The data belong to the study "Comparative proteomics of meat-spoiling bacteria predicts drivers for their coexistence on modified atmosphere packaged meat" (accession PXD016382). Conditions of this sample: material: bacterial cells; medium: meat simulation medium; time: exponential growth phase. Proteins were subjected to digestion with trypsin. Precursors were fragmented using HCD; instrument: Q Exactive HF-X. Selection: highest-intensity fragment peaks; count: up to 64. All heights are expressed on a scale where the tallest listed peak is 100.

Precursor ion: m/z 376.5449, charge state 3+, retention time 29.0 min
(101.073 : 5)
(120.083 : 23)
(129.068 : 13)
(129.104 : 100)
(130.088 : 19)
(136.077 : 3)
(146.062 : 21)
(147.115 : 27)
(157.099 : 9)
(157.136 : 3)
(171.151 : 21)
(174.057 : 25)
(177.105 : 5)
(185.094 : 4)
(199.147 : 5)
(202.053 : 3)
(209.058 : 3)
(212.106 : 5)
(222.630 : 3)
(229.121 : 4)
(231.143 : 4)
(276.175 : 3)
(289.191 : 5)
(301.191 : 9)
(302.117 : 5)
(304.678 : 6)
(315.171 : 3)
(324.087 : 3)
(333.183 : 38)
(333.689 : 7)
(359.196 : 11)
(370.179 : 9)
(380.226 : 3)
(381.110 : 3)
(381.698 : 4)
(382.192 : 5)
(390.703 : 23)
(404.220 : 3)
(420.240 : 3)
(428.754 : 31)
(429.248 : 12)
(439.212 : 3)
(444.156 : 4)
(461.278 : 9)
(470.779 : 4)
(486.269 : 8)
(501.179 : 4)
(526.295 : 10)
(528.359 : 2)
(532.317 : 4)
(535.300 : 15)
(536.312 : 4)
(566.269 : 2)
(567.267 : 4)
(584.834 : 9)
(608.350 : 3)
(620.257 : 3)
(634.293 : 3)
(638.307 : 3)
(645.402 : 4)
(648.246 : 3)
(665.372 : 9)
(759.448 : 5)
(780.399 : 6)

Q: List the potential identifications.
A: GVDPNLKDAAK, confident, 99%

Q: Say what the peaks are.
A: {"147.115": "y1", "289.191": "y3", "404.220": "y4", "532.317": "y5", "645.402": "y6", "759.448": "y7", "380.226": "y7 2+", "428.754": "y8 2+", "486.269": "y9 2+", "157.099": "b2", "130.088": "y1-NH3", "420.240": "y8-NH3 2+", "129.104": "a2", "315.171": "int. KDA"}

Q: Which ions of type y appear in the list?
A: y1, y3, y4, y5, y6, y7, y8 and y9.

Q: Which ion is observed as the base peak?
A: Ion: a2. m/z: 129.104. Corresponds to the first 2 residues (GV), charge 1+, minus CO.

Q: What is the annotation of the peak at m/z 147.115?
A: The peak at m/z 147.115 comes from y1, that is, the last residue (K), charge 1+.

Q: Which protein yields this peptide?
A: ABC transporter permease (RAK27_17095, A0AAW9JXR7, Carnobacterium maltaromaticum), residues 103 to 113.